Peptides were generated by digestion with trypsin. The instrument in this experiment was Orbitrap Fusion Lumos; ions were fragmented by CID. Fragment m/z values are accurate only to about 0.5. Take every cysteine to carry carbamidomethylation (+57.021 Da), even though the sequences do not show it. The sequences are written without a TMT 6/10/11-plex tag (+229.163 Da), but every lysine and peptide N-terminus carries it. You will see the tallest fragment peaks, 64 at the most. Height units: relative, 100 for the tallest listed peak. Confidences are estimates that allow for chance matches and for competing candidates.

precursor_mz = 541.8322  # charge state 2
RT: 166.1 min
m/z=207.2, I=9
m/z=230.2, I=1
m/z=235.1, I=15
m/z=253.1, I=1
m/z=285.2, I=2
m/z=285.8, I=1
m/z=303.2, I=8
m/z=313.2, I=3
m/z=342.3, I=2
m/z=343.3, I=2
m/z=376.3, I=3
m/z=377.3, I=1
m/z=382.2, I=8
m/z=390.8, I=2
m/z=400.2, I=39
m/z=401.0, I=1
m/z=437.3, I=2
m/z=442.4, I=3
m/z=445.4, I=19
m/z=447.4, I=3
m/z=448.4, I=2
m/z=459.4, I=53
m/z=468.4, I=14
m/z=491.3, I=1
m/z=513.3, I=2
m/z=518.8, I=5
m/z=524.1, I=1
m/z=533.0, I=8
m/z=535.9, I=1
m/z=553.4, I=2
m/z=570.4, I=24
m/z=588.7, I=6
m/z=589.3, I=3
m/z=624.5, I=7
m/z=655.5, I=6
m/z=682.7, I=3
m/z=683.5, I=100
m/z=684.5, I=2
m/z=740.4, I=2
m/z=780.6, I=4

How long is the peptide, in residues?
It has 7 residues.

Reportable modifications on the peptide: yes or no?
No.

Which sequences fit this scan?
LVQIPHF (99%)

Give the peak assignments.
ion	m/z
y2	303.2
y3-18	382.2
y3	400.2
y3 iso1	401.0
b2	442.4
b6^2+	459.4
p-18^2+	533.0
b3-17	553.4
b3	570.4
y5-17	624.5
a4	655.5
b4	683.5
b4 iso1	684.5
b5	780.6

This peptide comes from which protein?
Zinc finger protein ZPR1 (ZPR1, O75312), residues 272 to 278.

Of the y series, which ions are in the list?
y2 and y3.

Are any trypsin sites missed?
It has none.